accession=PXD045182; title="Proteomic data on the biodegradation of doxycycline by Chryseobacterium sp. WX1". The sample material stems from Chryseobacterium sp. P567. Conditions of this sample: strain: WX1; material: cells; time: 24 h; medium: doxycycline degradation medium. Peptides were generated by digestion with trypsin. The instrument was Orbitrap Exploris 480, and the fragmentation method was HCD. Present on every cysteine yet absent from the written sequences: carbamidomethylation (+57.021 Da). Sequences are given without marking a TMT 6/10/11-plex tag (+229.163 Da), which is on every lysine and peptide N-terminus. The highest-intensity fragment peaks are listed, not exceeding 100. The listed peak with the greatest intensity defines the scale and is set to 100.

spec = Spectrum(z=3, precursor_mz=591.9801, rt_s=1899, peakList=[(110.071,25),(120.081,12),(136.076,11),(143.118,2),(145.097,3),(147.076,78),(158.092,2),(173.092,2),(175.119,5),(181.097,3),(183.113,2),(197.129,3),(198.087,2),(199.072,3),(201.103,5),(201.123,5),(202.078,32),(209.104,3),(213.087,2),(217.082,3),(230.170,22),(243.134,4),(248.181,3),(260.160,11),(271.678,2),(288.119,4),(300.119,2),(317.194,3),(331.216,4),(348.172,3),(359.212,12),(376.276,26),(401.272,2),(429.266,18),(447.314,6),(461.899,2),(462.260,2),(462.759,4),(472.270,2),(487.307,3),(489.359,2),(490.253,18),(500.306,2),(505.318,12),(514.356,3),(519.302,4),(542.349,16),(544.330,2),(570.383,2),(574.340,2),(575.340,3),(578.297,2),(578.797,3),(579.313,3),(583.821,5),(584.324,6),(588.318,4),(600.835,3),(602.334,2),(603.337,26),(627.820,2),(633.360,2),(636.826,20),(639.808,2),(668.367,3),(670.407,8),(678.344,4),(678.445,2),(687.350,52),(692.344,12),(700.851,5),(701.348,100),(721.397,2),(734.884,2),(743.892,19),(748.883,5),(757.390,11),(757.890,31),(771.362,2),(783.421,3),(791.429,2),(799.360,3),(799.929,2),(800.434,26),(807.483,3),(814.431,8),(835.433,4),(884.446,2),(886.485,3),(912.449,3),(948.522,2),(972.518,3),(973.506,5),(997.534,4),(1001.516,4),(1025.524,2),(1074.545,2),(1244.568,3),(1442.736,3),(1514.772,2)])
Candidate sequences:
1. EMLPTAERDEILQ - 99%
Theoretical neutral mass: 1772.9181 Da
Mass error: +0.2 ppm
Share of listed intensity explained: 46%
Bond coverage: 10 of 12
Observed mass: 1772.918 Da
Peptide ends: one end was not made by the enzyme
Fragment ions: 147.076 [y(1)], 260.160 [y(2)], 1074.545 [y(9)], 359.212 [b(1)], 490.253 [b(2)], 603.337 [b(3)], 1001.516 [b(7)], 579.313 [b(8) 2+], 636.826 [b(9) 2+], 701.348 [b(10) 2+], 1514.772 [b(11)], 757.890 [b(11) 2+], 814.431 [b(12) 2+], 243.134 [y(2)-NH3], 884.446 [y(7)-H2O], 783.421 [b(5)-H2O], 627.820 [b(9)-H2O 2+], 692.344 [b(10)-H2O 2+], 748.883 [b(11)-H2O 2+], 331.216 [a(1)], 462.260 [a(2)], 575.340 [a(3)], 145.097 [int. TA-CO], 173.092 [int. TA], 230.170 [whole tag]